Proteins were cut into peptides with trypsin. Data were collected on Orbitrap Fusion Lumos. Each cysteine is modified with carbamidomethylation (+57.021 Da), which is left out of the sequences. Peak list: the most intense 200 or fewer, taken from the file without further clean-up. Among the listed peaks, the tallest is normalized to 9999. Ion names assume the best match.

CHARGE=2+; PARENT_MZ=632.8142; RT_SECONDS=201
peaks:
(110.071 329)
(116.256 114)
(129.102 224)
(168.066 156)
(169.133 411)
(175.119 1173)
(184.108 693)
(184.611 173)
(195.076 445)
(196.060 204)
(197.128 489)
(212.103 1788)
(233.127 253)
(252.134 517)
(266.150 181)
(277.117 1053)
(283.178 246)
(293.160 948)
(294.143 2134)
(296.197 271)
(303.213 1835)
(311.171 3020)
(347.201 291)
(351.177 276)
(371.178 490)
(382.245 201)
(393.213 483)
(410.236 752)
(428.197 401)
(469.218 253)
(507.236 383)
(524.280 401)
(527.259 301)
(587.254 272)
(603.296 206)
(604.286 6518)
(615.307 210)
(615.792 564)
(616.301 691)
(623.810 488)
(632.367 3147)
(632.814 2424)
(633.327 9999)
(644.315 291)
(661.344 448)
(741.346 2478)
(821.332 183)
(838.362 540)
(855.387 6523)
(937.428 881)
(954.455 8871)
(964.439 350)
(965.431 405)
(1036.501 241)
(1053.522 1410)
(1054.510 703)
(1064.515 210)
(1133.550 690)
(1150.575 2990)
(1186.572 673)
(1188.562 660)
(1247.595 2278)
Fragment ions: 110.071 = imm. H, 169.133 = int(PV-CO), 175.119 = y1, 184.108 = a2, 195.076 = b2-NH3, 197.128 = int(PV), 212.103 = b2, 283.178 = a3, 293.160 = b3-H2O, 294.143 = b3-NH3, 296.197 = int(PVV), 311.171 = b3, 347.201 = y3, 351.177 = int(VNH), 371.178 = y6++, 382.245 = a4, 393.213 = b4-NH3, 410.236 = b4, 428.197 = y7++, 469.218 = y8-NH3++, 507.236 = y4, 524.280 = b5, 587.254 = y5-NH3, 604.286 = y5, 623.810 = precursor-H2O++, 632.814 = precursor++, 644.315 = b6-NH3, 661.344 = b6, 741.346 = y6, 838.362 = y7-NH3, 855.387 = y7, 937.428 = y8-NH3, 954.455 = y8, 1036.501 = y9-NH3, 1053.522 = y9, 1133.550 = y10-NH3, 1150.575 = y10
Peptide: NPVVNHPCATR
Confidence: 99%
Modifications: only the fixed ones | Molecular formula: C52H85N19O16S | Bond coverage: 9 of 10 | Neutral mass: 1263.614 Da | Residues whose order the peaks leave open: A9-T10